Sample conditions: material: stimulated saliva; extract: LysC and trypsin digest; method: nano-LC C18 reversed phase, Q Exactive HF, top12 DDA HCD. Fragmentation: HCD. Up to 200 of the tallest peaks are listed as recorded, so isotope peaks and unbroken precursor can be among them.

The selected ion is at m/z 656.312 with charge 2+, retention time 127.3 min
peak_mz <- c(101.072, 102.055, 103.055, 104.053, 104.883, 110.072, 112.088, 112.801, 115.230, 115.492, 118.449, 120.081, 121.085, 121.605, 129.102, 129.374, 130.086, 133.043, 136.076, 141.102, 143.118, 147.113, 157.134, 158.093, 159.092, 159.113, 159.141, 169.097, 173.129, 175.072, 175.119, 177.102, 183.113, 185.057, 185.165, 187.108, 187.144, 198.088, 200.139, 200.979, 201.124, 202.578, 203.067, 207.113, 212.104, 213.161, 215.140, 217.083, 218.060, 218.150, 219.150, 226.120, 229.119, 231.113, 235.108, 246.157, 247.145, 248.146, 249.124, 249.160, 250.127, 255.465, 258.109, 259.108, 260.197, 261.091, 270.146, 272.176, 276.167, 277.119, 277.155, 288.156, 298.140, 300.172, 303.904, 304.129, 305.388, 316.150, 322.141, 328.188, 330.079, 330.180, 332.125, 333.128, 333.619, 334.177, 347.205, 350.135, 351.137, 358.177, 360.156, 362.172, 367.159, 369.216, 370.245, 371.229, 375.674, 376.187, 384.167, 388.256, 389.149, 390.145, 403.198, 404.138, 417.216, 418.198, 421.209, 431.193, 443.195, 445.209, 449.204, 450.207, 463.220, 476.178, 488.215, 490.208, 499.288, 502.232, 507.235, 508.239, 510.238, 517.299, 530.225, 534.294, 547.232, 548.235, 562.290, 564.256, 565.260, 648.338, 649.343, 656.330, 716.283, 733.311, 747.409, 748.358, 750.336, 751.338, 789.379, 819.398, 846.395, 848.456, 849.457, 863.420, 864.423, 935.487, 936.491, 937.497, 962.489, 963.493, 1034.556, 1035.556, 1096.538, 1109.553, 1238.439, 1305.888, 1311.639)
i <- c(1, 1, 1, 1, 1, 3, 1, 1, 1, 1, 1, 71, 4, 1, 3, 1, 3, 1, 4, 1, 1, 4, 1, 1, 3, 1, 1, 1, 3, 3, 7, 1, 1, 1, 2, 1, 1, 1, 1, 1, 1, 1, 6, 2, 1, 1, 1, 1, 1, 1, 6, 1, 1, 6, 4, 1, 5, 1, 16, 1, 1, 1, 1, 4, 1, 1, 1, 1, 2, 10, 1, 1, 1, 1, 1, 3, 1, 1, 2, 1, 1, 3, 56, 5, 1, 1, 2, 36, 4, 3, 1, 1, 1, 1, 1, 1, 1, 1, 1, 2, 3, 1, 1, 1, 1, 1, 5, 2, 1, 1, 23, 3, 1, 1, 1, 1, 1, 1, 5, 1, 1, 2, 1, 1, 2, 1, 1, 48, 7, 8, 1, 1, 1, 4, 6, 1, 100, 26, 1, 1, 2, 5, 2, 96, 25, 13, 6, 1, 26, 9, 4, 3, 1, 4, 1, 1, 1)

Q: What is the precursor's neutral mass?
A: The value is 1310.609 Da, the product of (m/z − 1.00728) and 2.

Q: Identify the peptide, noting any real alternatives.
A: DSFVIWGC(+57.02)ATR
Certainty: near certain

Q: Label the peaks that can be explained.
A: [(175.119, "y1"), (276.167, "y2"), (347.205, "y3"), (507.235, "y4"), (564.256, "y5"), (750.336, "y6"), (375.674, "y6^2"), (863.420, "y7"), (962.489, "y8"), (1109.553, "y9"), (203.067, "b2"), (350.135, "b3"), (449.204, "b4"), (562.290, "b5"), (158.093, "y1-NH3"), (330.180, "y3-NH3"), (490.208, "y4-NH3"), (547.232, "y5-NH3"), (733.311, "y6-NH3"), (367.159, "y6-NH3^2"), (846.395, "y7-NH3"), (185.057, "b2-H2O"), (332.125, "b3-H2O"), (431.193, "b4-H2O"), (175.072, "a2"), (322.141, "a3"), (421.209, "a4"), (534.294, "a5"), (185.165, "internal VI-CO"), (207.113, "internal SF-CO"), (213.161, "internal VI"), (218.060, "internal GC(+57.02)"), (219.150, "internal FV-CO"), (235.108, "internal SF"), (247.145, "internal FV"), (272.176, "internal IW-CO"), (300.172, "internal IW"), (334.177, "internal SFV"), (390.145, "internal GC(+57.02)AT"), (404.138, "internal WGC(+57.02)"), (112.088, "imm(R-NH3)"), (120.081, "imm(F)"), (133.043, "imm(C(cam))"), (159.092, "imm(W)"), (121.085, "imm(F) M+1"), (248.146, "internal FV M+1"), (333.128, "b3-H2O M+1"), (351.137, "b3 M+1"), (450.207, "b4 M+1"), (508.239, "y4 M+1"), (548.235, "y5-NH3 M+1"), (565.260, "y5 M+1"), (751.338, "y6 M+1"), (864.423, "y7 M+1"), (963.493, "y8 M+1")]
Likely interfering peptide: EFVSTVMEQLK [z=2] - y1 147.113, y2 260.197, b2 277.119, b3 376.187, y3 388.256, b4 463.220, y4 517.299, y5 648.338, y6 747.409, y7 848.456, y8 935.487, y9 1034.556